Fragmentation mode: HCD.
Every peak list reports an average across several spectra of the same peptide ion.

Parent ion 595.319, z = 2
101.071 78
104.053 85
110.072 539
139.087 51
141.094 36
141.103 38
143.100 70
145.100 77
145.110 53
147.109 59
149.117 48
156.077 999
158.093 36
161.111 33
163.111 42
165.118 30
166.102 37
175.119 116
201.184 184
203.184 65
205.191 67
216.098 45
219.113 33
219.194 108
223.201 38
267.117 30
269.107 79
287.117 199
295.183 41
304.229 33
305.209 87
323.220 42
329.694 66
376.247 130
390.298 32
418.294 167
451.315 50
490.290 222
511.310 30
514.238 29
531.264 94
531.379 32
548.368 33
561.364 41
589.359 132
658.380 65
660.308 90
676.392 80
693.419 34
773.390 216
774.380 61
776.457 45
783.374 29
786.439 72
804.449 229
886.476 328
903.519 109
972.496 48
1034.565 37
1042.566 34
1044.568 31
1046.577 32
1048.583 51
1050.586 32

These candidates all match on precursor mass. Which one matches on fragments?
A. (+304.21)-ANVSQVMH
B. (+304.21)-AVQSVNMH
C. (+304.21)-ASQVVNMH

Best fit: A

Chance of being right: 99%
Peaks accounted for: 101.071 = immonium Q | 104.053 = immonium M | 110.072 = immonium H | 156.077 = y1 | 216.098 = SQ internal | 269.107 = y2-H2O | 287.117 = y2 | 305.209 = cleaved tag | 376.247 = b1 | 490.290 = b2 | 514.238 = y4 | 561.364 = a3 | 589.359 = b3 | 658.380 = b4-H2O | 676.392 = b4 | 776.457 = a5 | 786.439 = b5-H2O | 804.449 = b5 | 886.476 = b6-NH3 | 903.519 = b6 | 1034.565 = b7